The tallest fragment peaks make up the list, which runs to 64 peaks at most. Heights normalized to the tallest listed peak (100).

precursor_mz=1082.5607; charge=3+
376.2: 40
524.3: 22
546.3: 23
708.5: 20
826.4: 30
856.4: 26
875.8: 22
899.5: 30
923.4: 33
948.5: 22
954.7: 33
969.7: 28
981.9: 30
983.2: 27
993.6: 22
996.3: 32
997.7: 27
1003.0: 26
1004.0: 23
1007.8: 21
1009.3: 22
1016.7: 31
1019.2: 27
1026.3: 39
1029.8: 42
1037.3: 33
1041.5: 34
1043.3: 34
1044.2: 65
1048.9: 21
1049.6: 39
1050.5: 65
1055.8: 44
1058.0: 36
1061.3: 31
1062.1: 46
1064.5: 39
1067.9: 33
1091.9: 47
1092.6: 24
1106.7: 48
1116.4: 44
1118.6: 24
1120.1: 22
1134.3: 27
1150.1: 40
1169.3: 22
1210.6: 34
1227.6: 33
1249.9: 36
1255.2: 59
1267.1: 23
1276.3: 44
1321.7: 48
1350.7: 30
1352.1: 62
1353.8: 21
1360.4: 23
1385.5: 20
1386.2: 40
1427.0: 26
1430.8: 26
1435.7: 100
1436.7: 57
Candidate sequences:
1. (tmt)-GQQIGLGAFSSC(cam)YQAQDVGTGTLMAVK(tmt) 0.90
Modifications: a TMT 6/10/11-plex tag on the N-terminus, carbamidomethylation on C12 and a TMT 6/10/11-plex tag on K27; Molecular formula: C135[13C]8H231N35[15N]2O44S2; Mass error: -0.7 ppm; Explained intensity: 31%; Bonds covered: 11 of 26; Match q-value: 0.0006; Protein's organism: Homo sapiens; Order not fixed by the main ion series: G1-Q3, I4-G5, G7-S10, S11-A15, Q16-V18, G21-M24
Peak assignments: [(376.2, "y_1"), (546.3, "y_3"), (948.5, "y_7"), (1049.6, "y_8"), (1106.7, "y_9"), (1029.8, "y_17++"), (1210.6, "y_21++"), (1267.1, "y_22++"), (1352.1, "y_24++"), (826.4, "b_6"), (899.5, "b_15++"), (1350.7, "b_24++"), (1386.2, "b_25++"), (1430.8, "y_12-H2O"), (1169.3, "b_21-H2O++"), (1276.3, "b_23-H2O++"), (954.7, "b_8 or b_16-H2O++"), (1435.7, "b_12 or b_26++")]

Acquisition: The sample material stems from Homo sapiens. Sample conditions: fraction: 18. Enzyme used for proteolysis: trypsin. The fragmentation method was CID, and the measurements were made on Orbitrap Fusion Lumos. Fragment tolerance: 0.5 m/z.